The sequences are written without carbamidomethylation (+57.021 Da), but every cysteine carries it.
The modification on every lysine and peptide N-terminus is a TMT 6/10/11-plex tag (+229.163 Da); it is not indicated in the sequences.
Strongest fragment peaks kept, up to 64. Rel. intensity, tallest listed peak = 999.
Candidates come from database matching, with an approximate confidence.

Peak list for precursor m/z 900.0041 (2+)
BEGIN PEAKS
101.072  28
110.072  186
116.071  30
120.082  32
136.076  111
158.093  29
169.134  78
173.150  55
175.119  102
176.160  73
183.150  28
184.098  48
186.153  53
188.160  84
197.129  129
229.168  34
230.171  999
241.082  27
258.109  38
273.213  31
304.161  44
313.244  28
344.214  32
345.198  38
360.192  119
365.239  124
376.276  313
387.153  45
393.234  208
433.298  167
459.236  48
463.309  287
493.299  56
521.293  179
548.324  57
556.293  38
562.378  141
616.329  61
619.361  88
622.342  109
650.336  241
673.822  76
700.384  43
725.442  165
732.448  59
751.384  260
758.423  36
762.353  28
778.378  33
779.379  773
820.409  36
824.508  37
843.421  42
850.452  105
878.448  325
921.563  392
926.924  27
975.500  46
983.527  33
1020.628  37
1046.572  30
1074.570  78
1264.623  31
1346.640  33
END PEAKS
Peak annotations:
101.07 → Q immonium
136.08 → Y immonium
169.13 → int VP-CO
197.13 → int VP
230.17 → whole tag
258.11 → int QE
360.19 → int PVY
365.24 → a1
376.28 → y1
387.15 → int QEE
393.23 → b1
463.31 → y2
493.30 → a2
521.29 → b2
562.38 → y3
622.34 → a3
650.34 → b3
725.44 → y4
751.38 → a4
762.35 → b4-NH3
779.38 → b4
824.51 → y5
850.45 → a5
878.45 → b5
921.56 → y6
975.50 → b6
1020.63 → y7
1046.57 → a7
1074.57 → b7
Candidate peptides: {"YQEEVPVYVSK": "high"}
Intensity explained: 75% | Bonds covered: 10 of 10 | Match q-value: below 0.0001 | Protein: Centromere/kinetochore protein zw10 homolog (Zw10, O54692) | Residues: 709-719 | Protein's organism: Mus musculus | Precursor neutral mass: 1797.994 Da

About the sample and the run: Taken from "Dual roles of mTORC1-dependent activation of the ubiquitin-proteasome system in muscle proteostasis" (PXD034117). The sample comes from Mus musculus. Conditions of this sample: material: skeletal muscle. Enzyme: trypsin. Acquisition instrument: Q Exactive HF.